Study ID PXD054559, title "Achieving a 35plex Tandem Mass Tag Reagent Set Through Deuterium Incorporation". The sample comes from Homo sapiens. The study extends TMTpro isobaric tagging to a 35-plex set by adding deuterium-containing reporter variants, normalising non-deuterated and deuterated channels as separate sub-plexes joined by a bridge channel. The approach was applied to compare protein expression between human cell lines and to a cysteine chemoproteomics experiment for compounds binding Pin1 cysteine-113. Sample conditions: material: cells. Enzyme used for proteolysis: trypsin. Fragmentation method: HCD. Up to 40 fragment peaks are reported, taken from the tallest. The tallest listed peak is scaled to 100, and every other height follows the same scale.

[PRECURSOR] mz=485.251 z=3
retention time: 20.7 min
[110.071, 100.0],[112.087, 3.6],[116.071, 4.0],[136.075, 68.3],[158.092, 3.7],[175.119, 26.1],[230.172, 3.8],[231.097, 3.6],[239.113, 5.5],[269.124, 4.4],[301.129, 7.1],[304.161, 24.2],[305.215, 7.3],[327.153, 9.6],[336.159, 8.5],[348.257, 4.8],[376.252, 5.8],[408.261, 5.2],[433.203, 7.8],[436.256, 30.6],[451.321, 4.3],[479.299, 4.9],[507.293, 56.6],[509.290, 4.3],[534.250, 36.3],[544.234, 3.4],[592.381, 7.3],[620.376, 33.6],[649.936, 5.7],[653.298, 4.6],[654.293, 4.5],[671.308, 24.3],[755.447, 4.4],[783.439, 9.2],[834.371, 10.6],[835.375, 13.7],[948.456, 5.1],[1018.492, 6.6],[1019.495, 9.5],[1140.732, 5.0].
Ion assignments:
175.119,y1
304.161,y2
433.203,y3
534.250,y4
671.308,y5
336.159,y5 2+
834.371,y6
1018.492,y8
436.256,b1
507.293,b2
620.376,b3
783.439,b4
158.092,y1-NH3
653.298,y5-H2O
327.153,y5-H2O 2+
408.261,a1
479.299,a2
592.381,a3
755.447,a4
231.097,TE internal
239.113,HT internal
301.129,YH internal
110.071,H immonium
112.087,R-NH3 immonium
136.075,Y immonium
305.215,cleaved tag
Interpretation: (+304.21)-MALYHTEER - 99%
Mods: a TMTpro tag on the N-terminus; Formula: C57[13C]7H101N15[15N]2O19S; Explained intensity: 87%; Backbone bonds with an ion: 8 of 8; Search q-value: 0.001; Taxon: Homo sapiens; Peptide ends: one end was not made by the enzyme; Order not fixed by the main ion series: none